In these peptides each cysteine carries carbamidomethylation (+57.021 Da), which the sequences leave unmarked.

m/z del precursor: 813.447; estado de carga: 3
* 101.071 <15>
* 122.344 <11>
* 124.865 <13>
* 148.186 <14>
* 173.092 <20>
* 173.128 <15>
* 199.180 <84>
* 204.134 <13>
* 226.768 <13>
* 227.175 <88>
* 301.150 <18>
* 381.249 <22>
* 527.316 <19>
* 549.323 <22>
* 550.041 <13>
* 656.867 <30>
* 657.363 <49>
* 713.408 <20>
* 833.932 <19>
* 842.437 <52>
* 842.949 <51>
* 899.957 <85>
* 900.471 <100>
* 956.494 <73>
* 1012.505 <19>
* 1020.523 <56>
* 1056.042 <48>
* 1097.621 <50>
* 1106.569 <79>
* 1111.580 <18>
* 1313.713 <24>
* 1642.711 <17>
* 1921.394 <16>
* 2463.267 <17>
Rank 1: ILTAQLDEELGGTPVQSRVVQGK
Est. probability: 90%
Other candidates: nothing close
Chemical formula: C105H180N30O36; Theoretical neutral mass: 2437.3177 Da; Share of listed intensity explained: 68%; Order taken from the database: G11-T13, P14-Q21, G22-K23
Peak labels: b2 (227.175), y17^2 (899.957), a2 (199.180), y21^2 (1106.569), y18^2 (956.494), y19^2 (1020.523), y16^2 (842.437), y10 (1097.621), y20^2 (1056.042), y13^2 (656.867), b4-H2O (381.249), y10^2 (549.323), y14^2 (713.408), TA internal (173.092), y16-NH3^2 (833.932), b5 (527.316), TAQ internal (301.150), immonium Q (101.071), y2 (204.134)

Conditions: The sample originates from Homo sapiens. Fragmentation = HCD.